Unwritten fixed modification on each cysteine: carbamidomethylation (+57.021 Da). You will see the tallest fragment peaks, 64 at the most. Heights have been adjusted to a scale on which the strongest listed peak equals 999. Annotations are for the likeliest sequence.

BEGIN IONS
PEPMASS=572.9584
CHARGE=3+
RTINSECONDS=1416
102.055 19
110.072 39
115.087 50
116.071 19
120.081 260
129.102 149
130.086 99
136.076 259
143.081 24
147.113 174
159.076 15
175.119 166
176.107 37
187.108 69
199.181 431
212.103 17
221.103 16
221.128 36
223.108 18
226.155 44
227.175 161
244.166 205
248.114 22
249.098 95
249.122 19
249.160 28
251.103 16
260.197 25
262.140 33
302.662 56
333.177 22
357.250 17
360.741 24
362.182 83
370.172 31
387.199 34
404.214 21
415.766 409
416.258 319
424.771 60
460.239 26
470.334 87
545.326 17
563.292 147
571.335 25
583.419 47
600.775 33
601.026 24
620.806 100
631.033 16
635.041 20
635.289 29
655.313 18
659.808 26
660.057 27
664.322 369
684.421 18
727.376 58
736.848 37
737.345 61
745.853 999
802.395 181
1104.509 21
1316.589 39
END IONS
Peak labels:
745.853	y(13)^2
199.181	a(2)
664.322	y(12)^2
136.076	imm. Y
802.395	y(14)^2
175.119	y(1)
227.175	b(2)
563.292	y(10)^2
620.806	y(11)^2
737.345	y(13)-17^2
727.376	y(7)
736.848	y(13)-18^2
387.199	y(3)
370.172	y(3)-17
223.108	internal-YS-28
655.313	y(12)-18^2
251.103	internal-YS
Ranked matches:
1) LIYSN[+0.9840]NQRPSGVPDR [95%]
Modified residues: deamidation on N5
Elemental formula: C73H117N23O25
Calculated monoisotopic mass: 1715.8591 Da
Precursor mass error: -3.3 ppm
Matched intensity: 51%
Backbone bonds with an ion: 8 of 14

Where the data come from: Organism(s): Homo sapiens. Sample conditions: material: blood plasma; clinical group: obesity; extract: undepleted plasma digest. The fragmentation method was HCD.